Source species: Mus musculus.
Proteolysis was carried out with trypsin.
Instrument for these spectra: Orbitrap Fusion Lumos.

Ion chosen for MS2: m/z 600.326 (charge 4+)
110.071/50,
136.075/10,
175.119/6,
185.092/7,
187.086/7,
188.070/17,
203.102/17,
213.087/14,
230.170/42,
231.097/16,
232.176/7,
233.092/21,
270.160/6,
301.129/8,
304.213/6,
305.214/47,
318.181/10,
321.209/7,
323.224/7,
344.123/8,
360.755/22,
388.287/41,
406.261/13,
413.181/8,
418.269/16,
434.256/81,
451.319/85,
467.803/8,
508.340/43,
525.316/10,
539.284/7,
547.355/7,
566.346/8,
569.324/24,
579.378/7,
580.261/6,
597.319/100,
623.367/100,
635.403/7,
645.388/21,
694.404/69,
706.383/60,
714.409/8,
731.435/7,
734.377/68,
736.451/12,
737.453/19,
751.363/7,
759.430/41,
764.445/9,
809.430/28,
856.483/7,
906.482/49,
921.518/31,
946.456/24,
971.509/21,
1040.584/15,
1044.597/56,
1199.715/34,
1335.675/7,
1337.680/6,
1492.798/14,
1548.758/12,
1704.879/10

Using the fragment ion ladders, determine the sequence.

Precursor m/z 600.326, charge 4+, neutral mass 2397.275 Da.

The y ions, taken from the C-terminus, build up from water plus a proton (19.018):
y1 451.319: +432.301 = K(+304.21)
y2 566.346: +115.027 = D
y3 623.367: +57.021 = G
y4 694.404: +71.037 = A
y5 809.430: +115.026 = a mass that would fit D
y6 906.482: +97.052 = P
From the last y ion up to MH+: 1491.80 = an unresolved gap

From the N-terminus, the b series, with one proton (1.007) as its origin:
b1 434.256: +433.249 = E with the terminal +304.21
b2 597.319: +163.063 = Y
b3 734.377: +137.058 = H
b5 946.456: +212.079 = a gap consistent with D + P
b7 1492.798: +546.342 = a gap consistent with K(+304.21) + N
b9 1704.879: +212.081 = a gap consistent with D + P

From these steps alone: [TMTpro]-EYH{212.079}{546.342}P{115.026}AGDK[TMTpro].

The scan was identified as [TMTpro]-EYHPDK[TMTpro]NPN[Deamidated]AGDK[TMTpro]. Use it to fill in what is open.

212.079 Da is PD, whose residues add up to 212.080.
546.342 Da is K[TMTpro]N, whose residues add up to 546.345.
115.026 Da is N[Deamidated], whose residues add up to 115.027.
Peptide mass: 2397.275 Da (calculated).

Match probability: 99%
Marked peaks: 110.071 immonium H; 136.075 immonium Y; 185.092 internal-PD-CO; 213.087 internal-PD; 301.129 internal-YH; 305.214 cleaved tag; 406.261 a(1); 434.256 b(1); 451.319 y(1); 547.355 internal-K[TMTpro]N; 566.346 y(2); 569.324 a(2); 597.319 b(2); 623.367 y(3); 645.388 internal-PDK[TMTpro]; 694.404 y(4); 706.383 a(3); 734.377 b(3); 759.430 internal-PDK[TMTpro]N; 809.430 y(5); 856.483 internal-PDK[TMTpro]NP; 906.482 y(6); 946.456 b(5); 971.509 internal-PDK[TMTpro]NPN[Deamidated]; 1492.798 b(7); 1704.879 b(9)